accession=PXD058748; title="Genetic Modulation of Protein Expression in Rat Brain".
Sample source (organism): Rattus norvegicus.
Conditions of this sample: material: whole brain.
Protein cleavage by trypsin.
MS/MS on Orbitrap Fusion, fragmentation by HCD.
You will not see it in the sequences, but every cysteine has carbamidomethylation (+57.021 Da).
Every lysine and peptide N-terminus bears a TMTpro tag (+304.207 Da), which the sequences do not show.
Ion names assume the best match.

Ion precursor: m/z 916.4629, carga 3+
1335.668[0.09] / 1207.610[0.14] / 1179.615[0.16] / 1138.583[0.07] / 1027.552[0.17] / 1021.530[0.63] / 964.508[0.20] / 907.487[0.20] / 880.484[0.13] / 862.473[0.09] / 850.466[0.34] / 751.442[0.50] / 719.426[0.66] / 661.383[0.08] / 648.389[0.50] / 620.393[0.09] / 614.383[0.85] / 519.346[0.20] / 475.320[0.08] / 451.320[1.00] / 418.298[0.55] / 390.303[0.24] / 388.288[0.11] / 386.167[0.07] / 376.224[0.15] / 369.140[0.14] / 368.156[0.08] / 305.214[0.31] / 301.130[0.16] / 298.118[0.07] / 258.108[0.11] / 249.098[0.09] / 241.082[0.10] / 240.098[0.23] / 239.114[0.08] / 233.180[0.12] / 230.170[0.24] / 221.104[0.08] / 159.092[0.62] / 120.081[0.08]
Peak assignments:
  120.081 F immonium
  159.092 W immonium
  240.098 QE-H2O internal
  258.108 QE internal
  301.130 HY internal
  305.214 intact tag
  368.156 QQE-H2O internal
  376.224 y3^2+
  386.167 QQE internal
  390.303 a1
  418.298 b1
  451.320 y1
  519.346 b2
  614.383 y2
  620.393 a3
  648.389 b3
  719.426 b4
  751.442 y3
  850.466 b5
  862.473 y4-H2O
  880.484 y4
  907.487 b6
  964.508 b7
  1021.530 b8
  1027.552 y5
  1138.583 y6-NH3
  1179.615 a9
  1207.610 b9
  1335.668 b10
Possible identities:
- LTEAMGGGWQQEQFEHYK (prob. 0.99)
Modified residues: only the fixed ones
Formula: C111[13C]14H185N27[15N]4O36S
Mass error: -0.1 ppm
Intensity explained: 88%
Cleavages seen: 15 of 17
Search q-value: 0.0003
Neutral mass: 2746.367 Da